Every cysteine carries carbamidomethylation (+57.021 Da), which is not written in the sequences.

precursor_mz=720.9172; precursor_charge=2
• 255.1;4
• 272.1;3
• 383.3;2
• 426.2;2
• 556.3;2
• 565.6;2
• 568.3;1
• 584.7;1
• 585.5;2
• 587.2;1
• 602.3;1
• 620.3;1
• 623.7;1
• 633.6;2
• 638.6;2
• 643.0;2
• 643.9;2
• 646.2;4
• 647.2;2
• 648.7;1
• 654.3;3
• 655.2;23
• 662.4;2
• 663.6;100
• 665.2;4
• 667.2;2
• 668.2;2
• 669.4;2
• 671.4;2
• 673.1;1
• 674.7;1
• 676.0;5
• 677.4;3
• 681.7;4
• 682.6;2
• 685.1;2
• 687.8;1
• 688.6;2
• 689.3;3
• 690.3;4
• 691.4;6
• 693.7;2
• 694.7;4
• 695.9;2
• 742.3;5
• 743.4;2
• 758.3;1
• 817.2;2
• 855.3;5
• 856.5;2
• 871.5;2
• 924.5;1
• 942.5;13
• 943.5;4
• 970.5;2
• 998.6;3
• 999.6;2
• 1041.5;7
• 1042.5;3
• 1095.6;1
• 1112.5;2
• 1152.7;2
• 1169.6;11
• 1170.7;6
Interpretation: DRKVSLSLVNGPR
Conf.: confident
Monoisotopic mass: 1439.8209 Da | Share of listed intensity explained: 63% | Bond coverage: 8 of 12 | Source protein: Fatty acid synthase subunit beta (fas1, Q9UUG0) | Protein positions: 359-371 | Protein's organism: Schizosaccharomyces pombe | Specificity: one end was not made by the enzyme
What each peak is: 663.6 (y12²⁺), 655.2 (y6), 942.5 (y9), 1169.6 (y11 or b11), 1041.5 (y10), 742.3 (y7), 855.3 (y8), 943.5 (y9 iso1), 1042.5 (y10 iso1), 654.3 (y12-H2O²⁺), 998.6 (b9), 970.5 (a9), 1112.5 (b10), 743.4 (y7 iso1), 999.6 (b9 iso1)

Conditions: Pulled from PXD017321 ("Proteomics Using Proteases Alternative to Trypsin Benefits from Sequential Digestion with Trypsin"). Source species: Schizosaccharomyces pombe OY26. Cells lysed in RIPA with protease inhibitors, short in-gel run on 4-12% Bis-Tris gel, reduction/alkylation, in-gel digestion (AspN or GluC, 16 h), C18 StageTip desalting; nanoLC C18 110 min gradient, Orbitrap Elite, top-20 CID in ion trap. Recorded for this sample: strain: oy26; material: whole cell lysate; extract: in-gel digest with AspN. Proteolysis: Asp-N. Measured on LTQ Orbitrap Elite (CID). Fragment masses are of low resolution, good to about 0.5 m/z.